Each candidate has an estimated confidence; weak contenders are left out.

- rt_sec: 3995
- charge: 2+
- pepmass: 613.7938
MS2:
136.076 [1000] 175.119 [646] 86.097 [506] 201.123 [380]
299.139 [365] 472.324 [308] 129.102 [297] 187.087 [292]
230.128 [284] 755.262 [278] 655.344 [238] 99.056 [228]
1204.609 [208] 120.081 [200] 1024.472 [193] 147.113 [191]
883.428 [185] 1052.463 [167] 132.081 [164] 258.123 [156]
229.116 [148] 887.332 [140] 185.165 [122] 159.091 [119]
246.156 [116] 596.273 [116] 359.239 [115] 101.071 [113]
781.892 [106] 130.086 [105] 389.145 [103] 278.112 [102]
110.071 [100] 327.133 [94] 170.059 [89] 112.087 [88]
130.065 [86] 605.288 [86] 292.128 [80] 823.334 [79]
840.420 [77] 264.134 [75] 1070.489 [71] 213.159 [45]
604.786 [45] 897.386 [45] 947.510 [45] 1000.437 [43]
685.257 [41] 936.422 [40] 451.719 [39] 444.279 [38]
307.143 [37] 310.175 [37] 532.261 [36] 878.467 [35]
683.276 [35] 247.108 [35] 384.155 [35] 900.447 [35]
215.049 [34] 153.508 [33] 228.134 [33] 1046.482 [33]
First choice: YYGAYDLLAR with a sodium ion in place of a proton (+21.982 Da) (unlocalised)
Confidence in the match: fairly confident
Fragment annotation:
136.076 → Y immonium
175.119 → y1
86.097 → L/I immonium
299.139 → a2
472.324 → y4
755.262 → b6
1024.472 → a9
883.428 → y8-NH3
1052.463 → b9
246.156 → y2
359.239 → y3
327.133 → b2
112.087 → R-NH3 immonium
292.128 → int(YGA)
604.786 → prec-H2O²⁺
532.261 → y9²⁺
384.155 → b3
900.447 → y8
1046.482 → y9-NH3

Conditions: Species: Nasonia vitripennis. Proteolysis: trypsin. The mass spectrometer was Q Exactive HF.